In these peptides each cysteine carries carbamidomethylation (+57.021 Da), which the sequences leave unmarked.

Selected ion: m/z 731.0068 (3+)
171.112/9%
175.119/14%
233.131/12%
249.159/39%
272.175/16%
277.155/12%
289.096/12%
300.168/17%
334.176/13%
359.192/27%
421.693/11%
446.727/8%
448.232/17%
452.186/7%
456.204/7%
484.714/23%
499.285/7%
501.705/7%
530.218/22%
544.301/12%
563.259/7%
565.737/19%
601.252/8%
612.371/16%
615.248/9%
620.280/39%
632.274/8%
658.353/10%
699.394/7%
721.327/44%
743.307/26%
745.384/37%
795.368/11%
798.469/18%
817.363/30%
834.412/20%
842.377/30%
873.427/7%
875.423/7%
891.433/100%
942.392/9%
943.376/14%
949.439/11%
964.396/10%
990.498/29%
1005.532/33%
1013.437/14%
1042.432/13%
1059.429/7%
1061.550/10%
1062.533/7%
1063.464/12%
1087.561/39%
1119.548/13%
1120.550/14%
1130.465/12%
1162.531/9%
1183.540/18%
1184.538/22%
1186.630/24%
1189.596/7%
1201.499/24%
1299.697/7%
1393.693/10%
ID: NHAEYQVCGAAVGLTGDICR
Estimated confidence: 99%
Mods: only the fixed ones
Matched intensity: 44%
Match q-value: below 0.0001
Measured neutral mass: 2189.999 Da
Residues the ladder does not order: N1-E4, I18-C19
What each peak is: 171.112 is internal-AV | 175.119 is y1 | 289.096 is internal-CGA | 421.693 is b7 2+ | 448.232 is y3 | 452.186 is b4 | 501.705 is b8 2+ | 530.218 is b9 2+ | 563.259 is y4 | 565.737 is b10 2+ | 601.252 is b11 2+ | 615.248 is b5 | 620.280 is y5 | 721.327 is y6 | 743.307 is b6 | 834.412 is y7 | 842.377 is b7 | 873.427 is y8-H2O | 891.433 is y8 | 990.498 is y9 | 1059.429 is b9 | 1130.465 is b10 | 1189.596 is y12 | 1201.499 is b11
Likely interfering peptide: KQEIISVSSDVLFSNGKPDK, charge 3, m/z 731.06; its peaks: 359.192 is y3 | 499.285 is b4 | 612.371 is b5 | 658.353 is y6 | 745.384 is y7 | 798.469 is b7 | 1005.532 is y9 | 1087.561 is b10 | 1186.630 is b11 | 1393.693 is y13

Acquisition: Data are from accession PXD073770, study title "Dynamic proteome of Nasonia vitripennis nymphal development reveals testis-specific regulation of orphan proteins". Species: Nasonia vitripennis. Digested with trypsin. Instrument of acquisition: Q Exactive HF.